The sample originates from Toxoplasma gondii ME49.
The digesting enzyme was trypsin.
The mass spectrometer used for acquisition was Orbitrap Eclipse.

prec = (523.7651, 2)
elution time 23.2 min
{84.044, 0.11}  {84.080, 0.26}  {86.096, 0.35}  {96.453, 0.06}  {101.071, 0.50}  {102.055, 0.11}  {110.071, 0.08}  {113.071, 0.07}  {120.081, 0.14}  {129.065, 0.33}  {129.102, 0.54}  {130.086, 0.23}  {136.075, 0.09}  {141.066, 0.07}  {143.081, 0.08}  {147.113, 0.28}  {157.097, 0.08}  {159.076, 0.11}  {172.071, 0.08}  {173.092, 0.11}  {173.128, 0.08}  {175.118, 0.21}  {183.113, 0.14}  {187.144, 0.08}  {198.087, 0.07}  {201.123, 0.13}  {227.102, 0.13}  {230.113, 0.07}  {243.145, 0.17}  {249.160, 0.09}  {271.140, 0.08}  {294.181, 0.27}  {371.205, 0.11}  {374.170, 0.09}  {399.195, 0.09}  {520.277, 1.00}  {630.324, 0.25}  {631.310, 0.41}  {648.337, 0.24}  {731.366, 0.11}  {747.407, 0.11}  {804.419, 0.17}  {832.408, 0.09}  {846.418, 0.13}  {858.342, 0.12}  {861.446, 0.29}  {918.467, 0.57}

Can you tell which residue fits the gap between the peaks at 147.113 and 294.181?
The gap equals 147.068 and corresponds to phenylalanine (F), which has a residue mass of 147.068.

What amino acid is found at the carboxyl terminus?
Lysine [K].

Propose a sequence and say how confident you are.
#1 GAGGGVQPEFK	0.99

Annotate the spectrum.
- imm(E-H2O), 84.044
- imm(K-NH3), 84.080
- a2, 101.071
- imm(E), 102.055
- imm(F), 120.081
- b2, 129.065
- y1-H2O, 129.102
- y1-NH3, 130.086
- y1, 147.113
- internal GV, 157.097
- internal GGG, 172.071
- internal PE, 227.102
- internal GGGV, 271.140
- y2, 294.181
- a6, 371.205
- internal PEF, 374.170
- b6, 399.195
- y4, 520.277
- y5-H2O, 630.324
- y5-NH3, 631.310
- y5, 648.337
- y6, 747.407
- y7, 804.419
- y8, 861.446
- y9, 918.467

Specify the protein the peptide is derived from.
High mobility group protein b1, putative (TGME49_247020, A0A125YL38), residues 223 to 233.